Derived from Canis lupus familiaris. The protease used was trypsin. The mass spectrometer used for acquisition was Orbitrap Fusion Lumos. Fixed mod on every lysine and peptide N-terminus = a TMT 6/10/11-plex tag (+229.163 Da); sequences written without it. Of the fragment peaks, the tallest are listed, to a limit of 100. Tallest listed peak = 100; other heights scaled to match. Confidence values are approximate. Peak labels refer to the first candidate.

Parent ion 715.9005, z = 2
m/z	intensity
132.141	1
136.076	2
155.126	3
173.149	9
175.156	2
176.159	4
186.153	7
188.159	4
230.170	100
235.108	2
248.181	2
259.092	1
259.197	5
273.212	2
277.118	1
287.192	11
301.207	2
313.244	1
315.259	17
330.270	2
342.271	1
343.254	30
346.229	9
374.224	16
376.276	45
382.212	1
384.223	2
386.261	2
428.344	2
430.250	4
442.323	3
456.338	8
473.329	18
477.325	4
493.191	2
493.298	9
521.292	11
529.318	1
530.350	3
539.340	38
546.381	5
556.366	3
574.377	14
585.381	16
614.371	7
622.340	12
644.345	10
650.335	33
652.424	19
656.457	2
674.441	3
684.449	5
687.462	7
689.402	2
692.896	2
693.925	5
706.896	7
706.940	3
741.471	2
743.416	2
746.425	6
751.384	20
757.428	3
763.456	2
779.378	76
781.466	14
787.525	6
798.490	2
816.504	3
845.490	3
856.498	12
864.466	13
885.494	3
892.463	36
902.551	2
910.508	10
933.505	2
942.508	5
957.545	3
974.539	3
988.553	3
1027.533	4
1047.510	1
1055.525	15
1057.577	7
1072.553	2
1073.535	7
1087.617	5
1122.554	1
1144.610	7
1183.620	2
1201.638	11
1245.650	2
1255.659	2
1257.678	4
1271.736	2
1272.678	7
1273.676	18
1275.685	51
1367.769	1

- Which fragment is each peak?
  y1+ (376.276), y2+ (539.340), y3+ (652.424), y4+ (781.466), y5+ (910.508), y6+ (1057.577), y7+ (1144.610), b1+ (287.192), b2+ (374.224), b3+ (521.292), b4+ (650.335), b5+ (779.378), b6+ (892.463), b7+ (1055.525), y4-H2O+ (763.456), a1+ (259.197), a2+ (346.229), a3+ (493.298), a4+ (622.340), a5+ (751.384), a6+ (864.466), a7+ (1027.533), parent-H2O++ (706.896), int SF (235.108), int EE (259.092), int FE (277.118), int SFEE (493.191), immonium Y (136.076), whole tag (230.170)

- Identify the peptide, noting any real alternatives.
  GSFEEIYK (prob. 99%)